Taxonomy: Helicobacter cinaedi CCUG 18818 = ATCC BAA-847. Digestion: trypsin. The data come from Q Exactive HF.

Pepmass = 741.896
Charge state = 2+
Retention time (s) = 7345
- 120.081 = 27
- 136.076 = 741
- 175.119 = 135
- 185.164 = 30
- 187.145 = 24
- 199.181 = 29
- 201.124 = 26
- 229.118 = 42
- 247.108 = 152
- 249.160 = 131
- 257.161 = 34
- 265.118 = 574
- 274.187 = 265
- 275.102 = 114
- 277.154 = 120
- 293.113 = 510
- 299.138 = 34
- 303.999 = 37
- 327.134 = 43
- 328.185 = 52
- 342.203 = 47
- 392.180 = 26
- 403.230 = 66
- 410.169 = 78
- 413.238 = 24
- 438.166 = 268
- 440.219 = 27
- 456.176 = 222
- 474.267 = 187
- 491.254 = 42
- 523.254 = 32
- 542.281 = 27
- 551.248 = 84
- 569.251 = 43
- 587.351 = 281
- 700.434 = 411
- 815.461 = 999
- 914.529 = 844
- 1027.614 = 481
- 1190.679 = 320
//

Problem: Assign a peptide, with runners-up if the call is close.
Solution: EYYLVDILAEVR
P(correct): 0.99

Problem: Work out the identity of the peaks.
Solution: 175.119 (y1), 274.187 (y2), 403.230 (y3), 474.267 (y4), 587.351 (y5), 700.434 (y6), 815.461 (y7), 914.529 (y8), 1027.614 (y9), 1190.679 (y10), 293.113 (b2), 456.176 (b3), 257.161 (y2-NH3), 275.102 (b2-H2O), 438.166 (b3-H2O), 551.248 (b4-H2O), 265.118 (a2), 201.124 (int. DI-CO), 229.118 (int. DI), 249.160 (int. YL-CO), 277.154 (int. YL), 299.138 (int. YY-CO), 327.134 (int. YY), 328.185 (int. LVD), 342.203 (int. DIL), 413.238 (int. DILA), 440.219 (int. YYL), 136.076 (immonium Y)

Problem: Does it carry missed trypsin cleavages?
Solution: Missed cleavages: none.

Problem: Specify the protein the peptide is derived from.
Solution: Nitrogen fixation protein NifU (HCBAA847_0472, A0AAI8MLA6), residues 208 to 219.

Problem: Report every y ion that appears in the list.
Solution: y1, y2, y3, y4, y5, y6, y7, y8, y9 and y10.

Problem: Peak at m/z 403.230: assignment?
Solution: m/z 403.230 is identified as y3, representing the last 3 residues (EVR), charge 1+.